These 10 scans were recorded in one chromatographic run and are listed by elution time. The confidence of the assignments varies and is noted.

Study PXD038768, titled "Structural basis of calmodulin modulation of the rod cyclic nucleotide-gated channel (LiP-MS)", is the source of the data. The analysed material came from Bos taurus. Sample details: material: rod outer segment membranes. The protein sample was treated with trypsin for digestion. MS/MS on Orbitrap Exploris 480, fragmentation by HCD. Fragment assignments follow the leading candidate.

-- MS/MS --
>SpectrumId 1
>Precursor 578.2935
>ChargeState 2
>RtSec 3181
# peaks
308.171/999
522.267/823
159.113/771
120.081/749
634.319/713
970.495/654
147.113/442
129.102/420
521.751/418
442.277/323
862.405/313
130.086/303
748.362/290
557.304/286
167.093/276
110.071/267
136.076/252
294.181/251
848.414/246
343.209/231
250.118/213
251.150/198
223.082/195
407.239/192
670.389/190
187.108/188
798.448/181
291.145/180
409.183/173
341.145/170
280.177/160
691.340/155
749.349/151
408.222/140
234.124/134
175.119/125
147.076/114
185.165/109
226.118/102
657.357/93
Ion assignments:
- y1, 147.113
- y2, 294.181
- y3, 408.222
- y5, 634.319
- y6, 749.349
- y7, 848.414
- y8++, 521.751
- b2, 308.171
- b3, 407.239
- b4, 522.267
- b6, 748.362
- b7, 862.405
- y1-H2O, 129.102
- y1-NH3, 130.086
- a2, 280.177
- internal-PEN, 341.145
- internal-H[Carbamidomethyl]VD, 409.183
- imm(H), 110.071
- imm(F), 120.081
ID: LH[Carbamidomethyl]VDPENFK
Reliability: 0.75

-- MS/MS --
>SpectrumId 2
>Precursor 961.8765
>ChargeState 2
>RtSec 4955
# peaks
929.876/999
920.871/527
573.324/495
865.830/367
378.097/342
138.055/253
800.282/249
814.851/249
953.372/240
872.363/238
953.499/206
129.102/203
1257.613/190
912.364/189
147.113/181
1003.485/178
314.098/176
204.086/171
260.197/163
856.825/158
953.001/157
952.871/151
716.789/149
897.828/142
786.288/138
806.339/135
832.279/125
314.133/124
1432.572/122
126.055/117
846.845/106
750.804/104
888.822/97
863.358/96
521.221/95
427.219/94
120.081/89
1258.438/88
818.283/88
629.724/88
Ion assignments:
- y1, 147.113
- y2, 260.197
- y5, 573.324
- y9, 1003.485
- y12, 1432.572
- y12++, 716.789
- y14++, 846.845
- b3, 378.097
- y1-H2O, 129.102
- y14-CH4SO++, 814.851
- b3-CH4SO, 314.098
- precursor-CH4SO++, 929.876
- precursor-H2O++, 952.871
- internal-PSE, 314.133
- internal-PSEL, 427.219
- imm(F), 120.081
- precursor-H2O++ isotope, 953.372
ID: DDM[Oxidation]IFEDC[Carbamidomethyl]GNVPSELK and a calcium ion in place of two protons (+37.947 Da), position not fixed by the fragments
Reliability: 0.40

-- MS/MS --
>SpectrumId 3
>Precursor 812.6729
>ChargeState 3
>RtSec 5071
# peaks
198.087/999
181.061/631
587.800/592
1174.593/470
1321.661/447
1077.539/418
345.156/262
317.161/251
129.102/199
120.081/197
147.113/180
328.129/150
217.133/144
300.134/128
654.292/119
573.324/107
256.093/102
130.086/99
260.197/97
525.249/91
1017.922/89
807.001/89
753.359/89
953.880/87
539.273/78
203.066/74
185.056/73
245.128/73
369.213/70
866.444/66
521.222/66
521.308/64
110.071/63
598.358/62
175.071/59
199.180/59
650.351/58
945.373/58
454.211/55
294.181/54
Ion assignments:
- y1, 147.113
- y2, 260.197
- y5, 573.324
- y16++, 953.880
- y17++, 1017.922
- b2, 203.066
- y1-H2O, 129.102
- y1-NH3, 130.086
- y16-NH3++, 945.373
- b2-H2O, 185.056
- b3-H2O, 256.093
- a2, 175.071
- precursor-NH3+++, 807.001
- imm(F), 120.081
ID: DSAQKDDMIFEDC[Carbamidomethyl]GNVPSELK with a calcium ion in place of two protons (+37.947 Da) (unlocalised)
Reliability: 0.40

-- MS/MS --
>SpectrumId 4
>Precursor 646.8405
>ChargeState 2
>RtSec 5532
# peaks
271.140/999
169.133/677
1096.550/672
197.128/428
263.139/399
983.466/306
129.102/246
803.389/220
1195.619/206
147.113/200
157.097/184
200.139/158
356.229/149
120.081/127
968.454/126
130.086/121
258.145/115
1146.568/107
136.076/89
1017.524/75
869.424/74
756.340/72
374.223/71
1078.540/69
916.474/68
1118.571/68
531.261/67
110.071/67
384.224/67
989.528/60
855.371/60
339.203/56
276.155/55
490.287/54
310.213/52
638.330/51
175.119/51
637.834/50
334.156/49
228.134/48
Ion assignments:
- y1, 147.113
- y2, 276.155
- y4, 490.287
- y6, 756.340
- y7, 869.424
- y8, 983.466
- y9, 1096.550
- y10, 1195.619
- b2, 197.128
- b3, 310.213
- b7, 803.389
- b8, 916.474
- b9, 1017.524
- b10, 1146.568
- y1-H2O, 129.102
- y1-NH3, 130.086
- y2-H2O, 258.145
- y9-H2O, 1078.540
- a2, 169.133
- a9, 989.528
- a10, 1118.571
- precursor-H2O++, 637.834
- precursor-NH3++, 638.330
- internal-IN-CO, 200.139
- internal-IN, 228.134
ID: PVINIEDLTEK, carrying a sodium ion in place of a proton (+21.982 Da) at an undetermined site
Reliability: 0.90

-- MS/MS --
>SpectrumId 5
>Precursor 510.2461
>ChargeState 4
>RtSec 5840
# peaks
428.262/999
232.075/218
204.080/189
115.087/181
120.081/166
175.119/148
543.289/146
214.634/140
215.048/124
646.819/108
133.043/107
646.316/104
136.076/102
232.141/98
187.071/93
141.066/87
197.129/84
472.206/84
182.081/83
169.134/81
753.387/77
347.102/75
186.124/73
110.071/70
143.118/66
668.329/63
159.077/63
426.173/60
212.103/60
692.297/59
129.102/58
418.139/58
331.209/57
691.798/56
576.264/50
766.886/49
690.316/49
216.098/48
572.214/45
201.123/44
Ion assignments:
- y1, 175.119
- y2, 232.141
- y3, 331.209
- y4, 428.262
- y4++, 214.634
- y12++, 668.329
- b2, 232.075
- b4, 418.139
- y14-NH3++, 766.886
- b6-H2O, 572.214
- a2, 204.080
- internal-AD-CO, 159.077
- internal-PV-CO, 169.134
- internal-AD, 187.071
- internal-PV, 197.129
- internal-LS, 201.123
- internal-SQ, 216.098
- internal-C[Carbamidomethyl]AD, 347.102
- imm(C(cam)), 133.043
ID: AC[Carbamidomethyl]ADATLSQITNNIDPVGR + a sodium ion in place of a proton (+21.982 Da) (site open)
Reliability: 0.40

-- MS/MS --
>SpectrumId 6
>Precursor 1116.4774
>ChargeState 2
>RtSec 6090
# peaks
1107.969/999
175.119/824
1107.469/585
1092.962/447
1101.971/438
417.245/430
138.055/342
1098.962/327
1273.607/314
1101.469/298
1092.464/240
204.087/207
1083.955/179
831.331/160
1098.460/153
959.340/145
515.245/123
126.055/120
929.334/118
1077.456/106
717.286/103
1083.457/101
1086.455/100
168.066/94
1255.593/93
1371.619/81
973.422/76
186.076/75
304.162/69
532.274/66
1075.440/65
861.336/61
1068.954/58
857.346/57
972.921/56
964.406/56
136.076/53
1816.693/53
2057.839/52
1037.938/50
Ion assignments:
- y1, 175.119
- y2, 304.162
- y3, 417.245
- y4, 532.274
- y11, 1273.607
- b18, 2057.839
- y4-NH3, 515.245
- y11-H2O, 1255.593
- y12-NH3, 1371.619
- precursor-H2O++, 1107.469
- precursor-NH3++, 1107.969
- imm(Y), 136.076
ID: ASEYQLNDSAGYYLSDLER plus a potassium ion in place of a proton (+37.956 Da), site not determined
Reliability: 0.40

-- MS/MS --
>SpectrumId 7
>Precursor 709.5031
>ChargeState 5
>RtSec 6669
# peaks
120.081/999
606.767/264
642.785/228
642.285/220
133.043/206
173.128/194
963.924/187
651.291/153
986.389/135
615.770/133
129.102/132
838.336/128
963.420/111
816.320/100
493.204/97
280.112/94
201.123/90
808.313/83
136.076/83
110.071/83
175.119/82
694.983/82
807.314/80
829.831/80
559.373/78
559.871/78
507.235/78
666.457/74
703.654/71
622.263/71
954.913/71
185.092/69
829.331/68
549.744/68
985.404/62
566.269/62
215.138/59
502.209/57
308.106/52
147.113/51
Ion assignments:
- y1, 175.119
- y4, 507.235
- y5, 622.263
- y16++, 838.336
- y18++, 985.404
- b9++, 502.209
- b11++, 615.770
- b12++, 651.291
- y16-H2O++, 829.331
- y16-NH3++, 829.831
- b9-NH3, 986.389
- b9-H2O++, 493.204
- b10-H2O++, 549.744
- b11-H2O++, 606.767
- b12-H2O++, 642.285
- b12-NH3++, 642.785
- internal-C[Carbamidomethyl]F-CO, 280.112
- internal-C[Carbamidomethyl]F, 308.106
- imm(H), 110.071
- imm(F), 120.081
- imm(C(cam)), 133.043
ID: QTFTGHESDINAIC[Carbamidomethyl]FFPNGNAFATGSDDATC[Carbamidomethyl]R with a sodium ion in place of a proton (+21.982 Da); the site is not settled
Reliability: 0.40

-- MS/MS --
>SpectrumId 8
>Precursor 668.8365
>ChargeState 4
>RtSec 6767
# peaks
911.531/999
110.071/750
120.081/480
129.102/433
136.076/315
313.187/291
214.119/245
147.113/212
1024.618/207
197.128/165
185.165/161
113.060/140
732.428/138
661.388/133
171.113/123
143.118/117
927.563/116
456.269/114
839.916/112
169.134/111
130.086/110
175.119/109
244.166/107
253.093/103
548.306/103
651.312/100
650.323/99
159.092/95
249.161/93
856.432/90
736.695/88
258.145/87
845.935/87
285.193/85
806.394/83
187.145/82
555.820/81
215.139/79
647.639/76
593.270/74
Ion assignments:
- y1, 147.113
- y5, 548.306
- y6, 661.388
- y7, 732.428
- y20+++, 736.695
- b7, 806.394
- b10++, 593.270
- b17+++, 647.639
- y1-H2O, 129.102
- y1-NH3, 130.086
- y2-NH3, 258.145
- a2, 185.165
- imm(H), 110.071
- imm(F), 120.081
ID: VIHDHFGIVEGLM[Oxidation]TTVHAITATQK with a potassium ion in place of a proton (+37.956 Da); the site is not settled
Reliability: 0.40

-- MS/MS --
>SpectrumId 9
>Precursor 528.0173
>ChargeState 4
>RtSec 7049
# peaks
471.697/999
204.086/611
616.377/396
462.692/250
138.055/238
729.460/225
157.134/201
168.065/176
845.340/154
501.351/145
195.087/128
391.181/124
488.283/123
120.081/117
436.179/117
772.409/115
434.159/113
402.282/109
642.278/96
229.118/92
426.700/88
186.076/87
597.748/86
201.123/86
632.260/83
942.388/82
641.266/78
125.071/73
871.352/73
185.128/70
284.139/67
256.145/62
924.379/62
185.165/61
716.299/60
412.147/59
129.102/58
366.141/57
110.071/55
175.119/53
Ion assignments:
- y3, 402.282
- y4, 501.351
- y5, 616.377
- y6, 729.460
- b2, 195.087
- b7, 716.299
- b12++, 641.266
- y1-H2O, 129.102
- b12-H2O++, 632.260
- imm(H), 110.071
ID: GHYTEGAELVDSVLDVVRK plus a sodium ion in place of a proton (+21.982 Da), site not determined
Reliability: 0.90

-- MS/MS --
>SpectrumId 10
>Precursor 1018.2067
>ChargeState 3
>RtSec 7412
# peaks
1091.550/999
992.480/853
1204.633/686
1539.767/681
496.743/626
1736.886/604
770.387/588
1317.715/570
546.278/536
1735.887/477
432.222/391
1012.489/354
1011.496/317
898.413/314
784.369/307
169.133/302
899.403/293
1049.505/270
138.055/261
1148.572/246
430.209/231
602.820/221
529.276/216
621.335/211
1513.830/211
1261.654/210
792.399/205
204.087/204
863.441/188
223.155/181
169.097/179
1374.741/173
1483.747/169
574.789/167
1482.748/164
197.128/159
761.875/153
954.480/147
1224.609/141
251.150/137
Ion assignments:
- y8, 784.369
- y9, 898.413
- y10, 1011.496
- y12, 1224.609
- y15, 1539.767
- y15++, 770.387
- y17, 1735.887
- b2, 251.150
- b6, 621.335
- b8, 792.399
- b9, 863.441
- b9++, 432.222
- b10, 992.480
- b10++, 496.743
- b11, 1091.550
- b11++, 546.278
- b12, 1204.633
- b12++, 602.820
- b13, 1317.715
- b15, 1513.830
- y15-NH3++, 761.875
- a2, 223.155
- internal-PA, 169.097
- internal-PV-CO, 169.133
- internal-PV, 197.128
- internal-PAFN, 430.209
- internal-PAFNV, 529.276
- y17 isotope, 1736.886
ID: HIADLAGNAEVILPVPAFNVINGGSH[Carbamidomethyl]AGNK
Reliability: 0.35